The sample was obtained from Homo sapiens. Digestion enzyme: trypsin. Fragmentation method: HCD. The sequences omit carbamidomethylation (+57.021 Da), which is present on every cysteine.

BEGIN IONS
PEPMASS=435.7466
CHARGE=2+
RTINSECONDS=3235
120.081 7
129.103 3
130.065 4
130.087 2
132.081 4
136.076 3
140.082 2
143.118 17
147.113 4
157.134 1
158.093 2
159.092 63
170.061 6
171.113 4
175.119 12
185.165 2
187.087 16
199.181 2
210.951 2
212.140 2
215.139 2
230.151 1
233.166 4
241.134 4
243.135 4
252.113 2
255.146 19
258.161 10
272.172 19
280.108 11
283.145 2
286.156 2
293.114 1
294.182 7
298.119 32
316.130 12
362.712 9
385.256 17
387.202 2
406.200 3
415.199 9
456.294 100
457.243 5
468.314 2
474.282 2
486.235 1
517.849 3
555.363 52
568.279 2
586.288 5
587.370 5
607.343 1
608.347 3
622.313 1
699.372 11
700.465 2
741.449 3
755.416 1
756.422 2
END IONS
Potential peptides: {"[+42.0106]-SWVAIPR": "near certain"}
Calculated mass: 869.4759 Da
Precursor error: +3.1 ppm
Protein: Interleukin-27 receptor subunit alpha (IL27RA, Q6UWB1)
Location: 88-94
Observed mass: 869.479 Da
Stretches of unproven order: none
Peak labels: {"int(VA-CO)": 143.118, "y1-NH3": 158.093, "imm. W": 159.092, "int(VA)": 171.113, "y1": 175.119, "y2-NH3": 255.146, "int(WV-CO)": 258.161, "y2": 272.172, "int(WV)": 286.156, "b2-H2O": 298.119, "b2": 316.130, "y6-NH3++": 362.712, "y3": 385.256, "a3": 387.202, "b3": 415.199, "y4": 456.294, "b4": 486.235, "y5": 555.363, "y6": 741.449}